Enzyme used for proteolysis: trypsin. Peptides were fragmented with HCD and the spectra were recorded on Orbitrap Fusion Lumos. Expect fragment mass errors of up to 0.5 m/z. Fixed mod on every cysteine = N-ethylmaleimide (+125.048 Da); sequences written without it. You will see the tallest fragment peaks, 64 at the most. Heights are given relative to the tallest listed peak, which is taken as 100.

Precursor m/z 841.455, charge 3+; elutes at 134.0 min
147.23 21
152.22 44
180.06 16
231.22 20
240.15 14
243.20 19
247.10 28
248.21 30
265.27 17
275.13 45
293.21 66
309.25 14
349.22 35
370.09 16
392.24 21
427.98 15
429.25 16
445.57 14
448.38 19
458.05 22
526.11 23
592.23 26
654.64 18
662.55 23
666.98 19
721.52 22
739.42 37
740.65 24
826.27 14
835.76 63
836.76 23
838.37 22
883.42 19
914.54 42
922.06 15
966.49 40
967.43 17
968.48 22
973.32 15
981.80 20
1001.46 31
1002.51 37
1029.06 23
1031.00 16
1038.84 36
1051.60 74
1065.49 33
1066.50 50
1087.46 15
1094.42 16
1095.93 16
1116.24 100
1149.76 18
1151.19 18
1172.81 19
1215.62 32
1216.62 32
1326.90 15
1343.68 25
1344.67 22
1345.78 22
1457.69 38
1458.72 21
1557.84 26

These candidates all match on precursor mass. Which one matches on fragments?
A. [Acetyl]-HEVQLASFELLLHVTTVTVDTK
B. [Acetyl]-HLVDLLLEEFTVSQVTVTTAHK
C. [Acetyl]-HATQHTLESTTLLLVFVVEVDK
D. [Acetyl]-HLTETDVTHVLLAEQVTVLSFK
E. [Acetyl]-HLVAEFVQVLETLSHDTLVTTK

E.

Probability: 85%
Peak annotations:
  293.21 b2
  835.76 prec-H2O+++
  1066.50 y19++
  275.13 b2-H2O
  152.22 a1
  914.54 y8
  966.49 b8
  1457.69 y13
  739.42 b6
  349.22 y3
  1065.49 b9
  1215.62 y11
  1001.46 y9
  248.21 y2
  592.23 b5
  662.55 y6
  1029.06 b18-H2O++
  458.05 y8++
  838.37 b7
  147.23 b2++ or y1
  392.24 b3
  1458.72 y13 13C
  231.22 y2-NH3
  981.80 b17++
  448.38 y4
  654.64 b11++ or b17+++
  967.43 b8 13C
  180.06 b1
  370.09 b6++
  1031.00 y18++
  1087.46 b19++
  922.06 b16-H2O++